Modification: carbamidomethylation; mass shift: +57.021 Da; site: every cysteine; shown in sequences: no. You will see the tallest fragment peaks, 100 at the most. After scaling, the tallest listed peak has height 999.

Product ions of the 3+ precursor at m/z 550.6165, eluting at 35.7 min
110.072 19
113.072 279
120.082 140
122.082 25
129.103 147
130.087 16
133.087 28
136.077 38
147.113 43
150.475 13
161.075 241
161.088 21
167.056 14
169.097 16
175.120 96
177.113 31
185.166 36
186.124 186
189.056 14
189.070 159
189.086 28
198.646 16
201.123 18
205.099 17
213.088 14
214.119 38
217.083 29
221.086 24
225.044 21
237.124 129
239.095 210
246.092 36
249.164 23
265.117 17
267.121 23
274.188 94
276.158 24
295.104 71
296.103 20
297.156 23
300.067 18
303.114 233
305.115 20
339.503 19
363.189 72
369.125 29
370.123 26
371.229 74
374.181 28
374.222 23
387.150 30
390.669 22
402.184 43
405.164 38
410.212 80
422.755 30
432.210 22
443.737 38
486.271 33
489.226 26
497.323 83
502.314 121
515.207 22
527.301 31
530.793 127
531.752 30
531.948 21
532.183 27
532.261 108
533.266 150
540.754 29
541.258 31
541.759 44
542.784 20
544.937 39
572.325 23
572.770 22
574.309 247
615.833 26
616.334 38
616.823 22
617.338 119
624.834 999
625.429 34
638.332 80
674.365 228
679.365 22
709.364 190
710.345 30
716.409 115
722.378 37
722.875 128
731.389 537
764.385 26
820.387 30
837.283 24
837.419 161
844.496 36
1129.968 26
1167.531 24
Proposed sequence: GMNVTSSEKVDKAQR
How sure: very high
Alternative assignments: none
Mods: none | Elemental formula: C66H116N22O25S | Share of listed intensity explained: 54% | Backbone bonds with an ion: 10 of 14 | Precursor neutral mass: 1648.828 Da
Peak identities: y11^2 = 624.834 | y13^2 = 731.389 | y10^2 = 574.309 | a2 = 161.075 | b3 = 303.114 | y12^2 = 674.365 | int. NV-28 = 186.124 | b2 = 189.070 | y13-17^2 = 722.875 | y9^2 = 530.793 | y4 = 502.314 | y5 = 617.338 | y6 = 716.409 | y1 = 175.120 | b4 = 402.184 | precursor-17^3 = 544.937 | y11-18^2+i = 616.334 | int. NV = 214.119 | int. TSSE = 405.164 | y13-18^2 = 722.378 | y7 = 844.496 | int. MN = 246.092 | y7^2 = 422.755 | int. SE = 217.083 | int. TS = 189.086 | y11-18^2 = 615.833 | int. SSEK = 432.210 | int. VT = 201.123

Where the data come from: Derived from Homo sapiens. Fragmentation technique: HCD.